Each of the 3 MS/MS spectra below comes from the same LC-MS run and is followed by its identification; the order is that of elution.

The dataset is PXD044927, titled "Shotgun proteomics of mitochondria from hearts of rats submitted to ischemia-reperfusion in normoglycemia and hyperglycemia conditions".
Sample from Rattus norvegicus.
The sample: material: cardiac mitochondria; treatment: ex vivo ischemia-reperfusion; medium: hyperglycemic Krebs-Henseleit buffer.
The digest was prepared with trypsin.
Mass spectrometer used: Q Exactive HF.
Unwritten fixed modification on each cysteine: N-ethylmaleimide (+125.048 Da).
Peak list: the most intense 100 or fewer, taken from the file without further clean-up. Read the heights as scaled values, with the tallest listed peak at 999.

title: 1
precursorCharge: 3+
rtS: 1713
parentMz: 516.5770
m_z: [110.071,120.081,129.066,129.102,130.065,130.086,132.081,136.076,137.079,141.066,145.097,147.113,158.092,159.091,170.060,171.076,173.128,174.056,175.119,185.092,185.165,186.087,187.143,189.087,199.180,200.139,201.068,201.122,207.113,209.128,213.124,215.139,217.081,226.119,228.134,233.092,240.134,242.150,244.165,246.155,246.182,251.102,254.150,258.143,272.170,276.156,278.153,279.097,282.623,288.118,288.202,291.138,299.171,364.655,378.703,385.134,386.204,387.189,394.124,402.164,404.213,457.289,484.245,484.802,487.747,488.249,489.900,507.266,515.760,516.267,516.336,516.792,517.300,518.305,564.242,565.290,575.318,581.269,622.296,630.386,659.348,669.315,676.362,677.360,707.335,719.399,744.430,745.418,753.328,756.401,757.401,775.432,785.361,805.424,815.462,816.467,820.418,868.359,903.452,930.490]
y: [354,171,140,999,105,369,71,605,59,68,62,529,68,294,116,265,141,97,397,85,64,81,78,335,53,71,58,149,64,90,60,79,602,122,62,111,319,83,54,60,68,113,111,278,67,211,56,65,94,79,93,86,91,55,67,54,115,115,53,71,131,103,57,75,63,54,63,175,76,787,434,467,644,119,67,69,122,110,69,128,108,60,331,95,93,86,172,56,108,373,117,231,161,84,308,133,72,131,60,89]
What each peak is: y1 at 147.113, y2 at 276.156, y5 at 707.335, y6 at 820.418, b2 at 258.143, b5 at 581.269, b5++ at 291.138, b6++ at 364.655, y1-H2O at 129.102, y1-NH3 at 130.086, y7-CH4SO at 903.452, b2-H2O at 240.134, b5-NH3 at 564.242, b5-NH3++ at 282.623, H immonium at 110.071, W immonium at 159.091
Best candidate: KEGEHM[+15.9949]INW[+31.9898]VEK (probable, 85%); or something unlisted (unlikely, 15%)

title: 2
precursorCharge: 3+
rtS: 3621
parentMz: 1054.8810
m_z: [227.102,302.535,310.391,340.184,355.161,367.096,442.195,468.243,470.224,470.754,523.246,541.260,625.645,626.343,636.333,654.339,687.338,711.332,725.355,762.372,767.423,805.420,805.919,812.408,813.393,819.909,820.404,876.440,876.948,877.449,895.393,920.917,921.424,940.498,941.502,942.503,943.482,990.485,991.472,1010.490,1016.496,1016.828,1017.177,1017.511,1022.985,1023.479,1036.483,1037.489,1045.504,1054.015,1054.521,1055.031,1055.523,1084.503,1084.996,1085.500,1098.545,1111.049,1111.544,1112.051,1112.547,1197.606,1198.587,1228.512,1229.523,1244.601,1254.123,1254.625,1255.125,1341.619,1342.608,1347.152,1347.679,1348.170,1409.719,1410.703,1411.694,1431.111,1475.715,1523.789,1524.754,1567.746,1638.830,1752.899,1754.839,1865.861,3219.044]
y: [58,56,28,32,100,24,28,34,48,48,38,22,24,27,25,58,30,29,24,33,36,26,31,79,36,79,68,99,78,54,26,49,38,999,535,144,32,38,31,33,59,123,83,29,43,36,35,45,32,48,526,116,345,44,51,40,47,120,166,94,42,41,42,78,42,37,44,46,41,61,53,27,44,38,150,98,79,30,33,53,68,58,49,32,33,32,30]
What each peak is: y5 at 687.338, y7 at 940.498, y7++ at 470.754, y12 at 1409.719, y13++ at 762.372, y18++ at 1084.503, y20++ at 1197.606, y21++ at 1254.123, y23++ at 1347.152, y25++ at 1475.715, y26+++ at 1016.496, b3 at 340.184, b4 at 468.243, b6 at 654.339, b7 at 767.423, b15++ at 876.440, b20++ at 1111.049, y8-H2O at 1037.489, b6-H2O at 636.333, a6 at 626.343, int(PE) at 227.102, int(PEQ) at 355.161, int(PTGVD) at 470.224, int(PEQSV) at 541.260, b15++ M+1 at 876.948, b15++ M+2 at 877.449, y7 M+1 at 941.502, y7 M+2 at 942.503, y26+++ M+1 at 1016.828, y18++ M+1 at 1084.996, y18++ M+2 at 1085.500, b20++ M+1 at 1111.544, b20++ M+2 at 1112.051, b20++ M+3 at 1112.547, y21++ M+1 at 1254.625, y21++ M+2 at 1255.125
Best candidate: IPEQSVLLLHACAHNPTGVDPRPEQWK picked at isotope +2 (probable, 90%)

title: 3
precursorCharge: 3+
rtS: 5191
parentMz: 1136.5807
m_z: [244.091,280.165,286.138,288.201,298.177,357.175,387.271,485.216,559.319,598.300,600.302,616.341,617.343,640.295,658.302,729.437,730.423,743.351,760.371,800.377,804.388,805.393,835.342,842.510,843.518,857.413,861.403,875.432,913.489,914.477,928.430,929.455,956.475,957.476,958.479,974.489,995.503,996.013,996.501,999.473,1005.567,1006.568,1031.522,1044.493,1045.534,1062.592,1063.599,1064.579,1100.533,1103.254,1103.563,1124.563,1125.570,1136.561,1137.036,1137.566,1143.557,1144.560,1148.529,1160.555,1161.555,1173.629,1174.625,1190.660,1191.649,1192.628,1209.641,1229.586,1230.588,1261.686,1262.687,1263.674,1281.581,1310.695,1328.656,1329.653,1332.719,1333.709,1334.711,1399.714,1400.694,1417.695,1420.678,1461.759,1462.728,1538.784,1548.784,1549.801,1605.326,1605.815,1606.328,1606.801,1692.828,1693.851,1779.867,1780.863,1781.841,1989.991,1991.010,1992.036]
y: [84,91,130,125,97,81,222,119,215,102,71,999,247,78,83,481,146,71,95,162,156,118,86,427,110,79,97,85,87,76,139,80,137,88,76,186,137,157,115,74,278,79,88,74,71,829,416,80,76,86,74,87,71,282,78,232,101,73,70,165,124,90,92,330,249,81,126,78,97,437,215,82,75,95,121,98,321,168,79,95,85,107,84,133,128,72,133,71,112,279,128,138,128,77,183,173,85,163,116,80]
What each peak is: y2 at 288.201, y3 at 387.271, y5 at 559.319, y5++ at 280.165, y6 at 616.341, y7 at 729.437, y8 at 842.510, y9 at 1005.567, y10 at 1062.592, y11 at 1190.660, y12 at 1261.686, y13 at 1332.719, y14 at 1461.759, y15 at 1548.784, y16 at 1605.815, y17 at 1692.828, y18 at 1779.867, y20 at 1989.991, y20++ at 995.503, b3 at 286.138, b4 at 357.175, b7 at 760.371, b8 at 861.403, b9 at 974.489, b10 at 1160.555, b13 at 1417.695, y11-NH3 at 1173.629, b9-H2O at 956.475, b10-NH3 at 1143.557, b11-H2O at 1229.586, b11-NH3 at 1230.588, b12-H2O at 1328.656, b13-H2O at 1399.714, b13-NH3 at 1400.694, int(PIS) at 298.177, y6 M+1 at 617.343, y8 M+1 at 843.518, b9-H2O M+1 at 957.476, b9-H2O M+2 at 958.479, y20++ M+1 at 996.013, y9 M+1 at 1006.568, y10 M+1 at 1063.599, b10-NH3 M+1 at 1144.560, b10 M+1 at 1161.555, y11-NH3 M+1 at 1174.625, y12 M+1 at 1262.687, b12-H2O M+1 at 1329.653, y18 M+1 at 1780.863, y20 M+1 at 1991.010
Best candidate: VDAAFQQTLWSVAPISSGSEAAQGYLIGGDVLR picked at isotope +1 (confident, 99%)